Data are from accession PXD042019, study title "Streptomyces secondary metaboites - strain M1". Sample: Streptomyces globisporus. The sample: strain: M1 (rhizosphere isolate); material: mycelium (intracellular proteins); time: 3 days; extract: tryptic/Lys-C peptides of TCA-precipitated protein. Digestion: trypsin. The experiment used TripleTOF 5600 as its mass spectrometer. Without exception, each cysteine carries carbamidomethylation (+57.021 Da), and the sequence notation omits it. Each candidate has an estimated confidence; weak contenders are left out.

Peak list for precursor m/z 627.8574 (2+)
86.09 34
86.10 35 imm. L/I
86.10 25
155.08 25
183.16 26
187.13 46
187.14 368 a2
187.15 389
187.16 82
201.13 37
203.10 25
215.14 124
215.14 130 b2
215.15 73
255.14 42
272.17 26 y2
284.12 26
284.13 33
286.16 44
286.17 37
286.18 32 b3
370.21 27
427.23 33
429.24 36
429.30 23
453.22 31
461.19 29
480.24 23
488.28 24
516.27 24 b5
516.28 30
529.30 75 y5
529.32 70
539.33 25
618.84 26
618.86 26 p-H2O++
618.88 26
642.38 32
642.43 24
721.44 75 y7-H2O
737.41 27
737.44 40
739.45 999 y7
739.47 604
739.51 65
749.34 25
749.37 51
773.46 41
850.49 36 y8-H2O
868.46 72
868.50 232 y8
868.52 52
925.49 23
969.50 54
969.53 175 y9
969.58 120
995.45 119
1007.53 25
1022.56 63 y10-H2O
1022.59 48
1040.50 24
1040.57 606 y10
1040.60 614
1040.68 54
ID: TIATEPIGSLPR
Confidence in the match: secure
Competing matches: none found
Modifications: none
Monoisotopic mass: 1253.6980 Da
Mass error: +1.8 ppm
Share of listed intensity explained: 45%
Backbone bonds with an ion: 6 of 11
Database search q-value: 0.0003
Neutral mass: 1253.700 Da